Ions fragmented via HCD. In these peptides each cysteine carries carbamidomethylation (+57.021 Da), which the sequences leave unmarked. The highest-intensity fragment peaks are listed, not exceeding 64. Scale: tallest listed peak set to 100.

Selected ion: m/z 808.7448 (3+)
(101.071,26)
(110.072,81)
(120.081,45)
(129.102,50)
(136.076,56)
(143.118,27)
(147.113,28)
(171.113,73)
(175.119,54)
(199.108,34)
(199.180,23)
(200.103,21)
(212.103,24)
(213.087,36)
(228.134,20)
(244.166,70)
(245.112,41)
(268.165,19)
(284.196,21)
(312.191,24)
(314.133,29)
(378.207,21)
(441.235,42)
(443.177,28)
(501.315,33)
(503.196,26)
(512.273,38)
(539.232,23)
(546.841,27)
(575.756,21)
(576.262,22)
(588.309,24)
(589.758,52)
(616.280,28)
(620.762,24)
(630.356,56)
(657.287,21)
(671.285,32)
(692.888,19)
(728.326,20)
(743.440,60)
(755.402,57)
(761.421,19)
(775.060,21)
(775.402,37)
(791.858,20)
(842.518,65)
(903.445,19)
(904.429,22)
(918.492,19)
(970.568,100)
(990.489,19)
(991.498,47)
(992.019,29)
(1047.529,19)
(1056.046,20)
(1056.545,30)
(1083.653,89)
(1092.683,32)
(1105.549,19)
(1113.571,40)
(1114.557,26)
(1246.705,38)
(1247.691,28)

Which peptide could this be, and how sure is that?
* TPDEEQNLNHYIQVLENLVR [0.99]

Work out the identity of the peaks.
y_1: 175.119
y_4: 501.315
y_5: 630.356
y_6: 743.440
y_8: 970.568
y_9: 1083.653
y_10: 1246.705
y_17^2+: 1056.046
y_18^2+: 1113.571
y_19^3+: 775.060
b_2: 199.108
b_3: 314.133
b_4: 443.177
b_10^2+: 589.758
b_11^2+: 671.285
b_13^2+: 791.858
y_15-NH3^2+: 918.492
y_17-NH3^2+: 1047.529
a_2: 171.113
PD internal: 213.087
NL internal: 228.134
Imm-Q: 101.071
Imm-H: 110.072
Imm-Y: 136.076
y_17^2+ isotope: 1056.545